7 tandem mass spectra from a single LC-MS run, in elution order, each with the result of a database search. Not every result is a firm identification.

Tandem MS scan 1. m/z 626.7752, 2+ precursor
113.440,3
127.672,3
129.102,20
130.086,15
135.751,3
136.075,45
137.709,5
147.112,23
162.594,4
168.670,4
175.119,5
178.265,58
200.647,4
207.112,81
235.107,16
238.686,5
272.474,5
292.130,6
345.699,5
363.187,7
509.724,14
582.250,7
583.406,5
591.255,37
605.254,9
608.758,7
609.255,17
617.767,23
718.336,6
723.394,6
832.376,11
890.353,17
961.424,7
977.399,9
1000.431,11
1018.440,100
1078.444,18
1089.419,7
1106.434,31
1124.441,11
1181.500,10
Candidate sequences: no reliable match
Precursor neutral mass: 1251.536 Da

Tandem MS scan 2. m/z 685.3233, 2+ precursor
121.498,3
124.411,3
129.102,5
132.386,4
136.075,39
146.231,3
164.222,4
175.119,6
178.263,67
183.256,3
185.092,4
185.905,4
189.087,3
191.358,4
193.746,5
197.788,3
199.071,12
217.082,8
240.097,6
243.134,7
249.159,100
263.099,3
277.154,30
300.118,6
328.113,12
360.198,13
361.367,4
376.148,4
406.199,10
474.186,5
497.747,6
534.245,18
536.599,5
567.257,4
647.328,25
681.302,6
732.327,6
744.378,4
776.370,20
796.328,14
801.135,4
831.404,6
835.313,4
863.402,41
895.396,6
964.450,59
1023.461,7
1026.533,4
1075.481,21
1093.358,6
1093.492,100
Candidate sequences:
  YIETSELC[Propionamide]GGAR, fairly high, 90%
Protein match: Dynamin-1-like protein (DNM1L, A0A096NYR0)
Precursor neutral mass: 1368.632 Da
Fragment annotation:
mz,ion
175.119,y(1)
360.198,y(4)
534.245,y(5)
647.328,y(6)
776.370,y(7)
863.402,y(8)
964.450,y(9)
1093.492,y(10)
277.154,b(2)
406.199,b(3)
1075.481,y(10)-H2O
249.159,a(2)
189.087,internal-TS
199.071,internal-SE-H2O
217.082,internal-SE
243.134,internal-IE
136.075,imm(Y)

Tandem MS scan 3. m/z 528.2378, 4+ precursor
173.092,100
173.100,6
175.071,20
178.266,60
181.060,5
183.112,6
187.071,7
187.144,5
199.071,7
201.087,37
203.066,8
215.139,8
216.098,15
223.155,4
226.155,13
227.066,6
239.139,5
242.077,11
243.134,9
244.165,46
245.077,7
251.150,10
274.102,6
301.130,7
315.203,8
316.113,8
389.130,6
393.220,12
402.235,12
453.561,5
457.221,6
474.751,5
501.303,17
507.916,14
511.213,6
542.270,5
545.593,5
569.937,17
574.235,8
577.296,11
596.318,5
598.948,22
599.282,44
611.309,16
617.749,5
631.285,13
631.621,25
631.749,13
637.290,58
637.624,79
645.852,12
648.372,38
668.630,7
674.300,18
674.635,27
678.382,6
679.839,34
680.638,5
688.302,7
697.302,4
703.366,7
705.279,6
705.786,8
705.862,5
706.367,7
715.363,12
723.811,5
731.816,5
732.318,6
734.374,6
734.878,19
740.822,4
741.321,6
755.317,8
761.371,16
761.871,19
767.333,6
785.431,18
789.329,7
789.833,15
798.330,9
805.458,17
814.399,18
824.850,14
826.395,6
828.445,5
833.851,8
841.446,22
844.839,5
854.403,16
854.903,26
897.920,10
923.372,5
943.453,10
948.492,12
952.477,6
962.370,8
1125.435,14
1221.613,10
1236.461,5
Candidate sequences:
  AEDSGEYHC[Propionamide]VYHFVSAPK, medium, 75%
Precursor neutral mass: 2108.922 Da
Fragment annotation:
mz,ion
244.165,y(2)
315.203,y(3)
402.235,y(4)
501.303,y(5)
648.372,y(6)
785.431,y(7)
393.220,y(7)++
948.492,y(8)
474.751,y(8)++
1221.613,y(10)
611.309,y(10)++
679.839,y(11)++
453.561,y(11)+++
761.371,y(12)++
507.916,y(12)+++
854.403,y(14)++
569.937,y(14)+++
897.920,y(15)++
598.948,y(15)+++
637.290,y(16)+++
201.087,b(2)
316.113,b(3)
226.155,y(2)-H2O
173.092,a(2)
274.102,internal-SGE
389.130,internal-EDSG
599.282,y(15)+++ isotope
637.624,y(16)+++ isotope
761.871,y(12)++ isotope
854.903,y(14)++ isotope

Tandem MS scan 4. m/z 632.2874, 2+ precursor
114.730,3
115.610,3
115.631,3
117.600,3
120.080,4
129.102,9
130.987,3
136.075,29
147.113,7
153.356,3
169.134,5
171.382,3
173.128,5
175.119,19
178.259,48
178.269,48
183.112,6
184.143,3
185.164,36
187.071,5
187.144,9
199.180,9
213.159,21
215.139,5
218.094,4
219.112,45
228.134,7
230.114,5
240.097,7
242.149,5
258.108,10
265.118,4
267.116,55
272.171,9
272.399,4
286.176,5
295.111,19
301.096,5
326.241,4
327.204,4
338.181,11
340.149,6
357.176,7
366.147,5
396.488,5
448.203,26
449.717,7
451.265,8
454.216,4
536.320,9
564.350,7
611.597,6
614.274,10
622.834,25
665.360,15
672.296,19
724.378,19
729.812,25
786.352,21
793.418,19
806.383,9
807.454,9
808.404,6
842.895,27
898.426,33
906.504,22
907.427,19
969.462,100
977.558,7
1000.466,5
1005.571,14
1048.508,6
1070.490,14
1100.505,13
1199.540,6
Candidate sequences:
  YMAC[Propionamide]C[Carbamidomethyl]LLYR, fairly high, 90%
Precursor neutral mass: 1262.560 Da
Fragment annotation:
mz,ion
175.119,y(1)
338.181,y(2)
451.265,y(3)
564.350,y(4)
724.378,y(5)
898.426,y(6)
449.717,y(6)++
969.462,y(7)
1100.505,y(8)
295.111,b(2)
366.147,b(3)
267.116,a(2)
136.075,imm(Y)

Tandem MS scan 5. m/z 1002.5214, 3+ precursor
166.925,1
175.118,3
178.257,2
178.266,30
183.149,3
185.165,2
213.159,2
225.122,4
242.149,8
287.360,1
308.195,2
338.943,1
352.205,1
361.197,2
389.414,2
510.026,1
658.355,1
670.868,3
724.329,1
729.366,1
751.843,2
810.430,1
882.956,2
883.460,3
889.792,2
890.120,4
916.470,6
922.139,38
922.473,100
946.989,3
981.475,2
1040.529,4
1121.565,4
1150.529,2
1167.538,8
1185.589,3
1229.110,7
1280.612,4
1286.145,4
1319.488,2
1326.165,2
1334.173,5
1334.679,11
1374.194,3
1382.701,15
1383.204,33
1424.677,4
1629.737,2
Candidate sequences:
  LQPPLSQYSVQALRPGSC[Carbamidomethyl]YE[Methyl]VSVSAVR, very low, 30%
Precursor neutral mass: 3004.542 Da
Fragment annotation:
mz,ion
175.118,y(1)
1424.677,y(13)
882.956,y(16)++
946.989,y(17)++
1121.565,y(20)++
1185.589,y(21)++
1229.110,y(22)++
1334.173,y(24)++
889.792,y(24)+++
1382.701,y(25)++
922.139,y(25)+++
242.149,b(2)
1374.194,y(25)-NH3++
225.122,b(2)-NH3
883.460,y(16)++ isotope
890.120,y(24)+++ isotope
922.473,y(25)+++ isotope
1334.679,y(24)++ isotope
1383.204,y(25)++ isotope

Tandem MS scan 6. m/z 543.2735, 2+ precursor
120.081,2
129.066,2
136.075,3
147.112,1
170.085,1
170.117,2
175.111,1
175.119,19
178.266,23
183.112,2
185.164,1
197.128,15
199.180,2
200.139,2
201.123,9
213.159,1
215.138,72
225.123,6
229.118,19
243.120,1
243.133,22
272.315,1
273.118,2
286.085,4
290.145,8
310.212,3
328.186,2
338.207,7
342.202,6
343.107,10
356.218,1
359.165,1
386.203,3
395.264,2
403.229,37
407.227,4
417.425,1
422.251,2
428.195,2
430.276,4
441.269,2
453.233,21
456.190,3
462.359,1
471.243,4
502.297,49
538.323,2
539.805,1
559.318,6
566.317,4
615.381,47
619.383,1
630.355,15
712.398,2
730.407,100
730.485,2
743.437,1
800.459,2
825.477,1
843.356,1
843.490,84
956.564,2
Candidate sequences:
  C[Pyro-carbamidomethyl]AAGLAELAAR, low, 40%
Precursor neutral mass: 1084.532 Da
Fragment annotation:
mz,ion
175.119,y(1)
430.276,y(4)
559.318,y(5)
630.355,y(6)
743.437,y(7)
800.459,y(8)
286.085,b(3)
343.107,b(4)
456.190,b(5)
428.195,a(5)

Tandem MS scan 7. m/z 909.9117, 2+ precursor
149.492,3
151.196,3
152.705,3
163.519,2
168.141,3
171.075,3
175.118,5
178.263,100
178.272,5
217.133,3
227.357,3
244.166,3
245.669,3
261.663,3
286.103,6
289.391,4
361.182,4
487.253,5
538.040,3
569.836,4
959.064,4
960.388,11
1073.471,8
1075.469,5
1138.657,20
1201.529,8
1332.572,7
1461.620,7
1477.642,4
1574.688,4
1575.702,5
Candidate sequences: none found
Precursor neutral mass: 1817.809 Da

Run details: Sample conditions: organism: Papio (baboon). Enzyme used for proteolysis: trypsin. Spectra were recorded on Orbitrap Fusion Lumos using HCD fragmentation.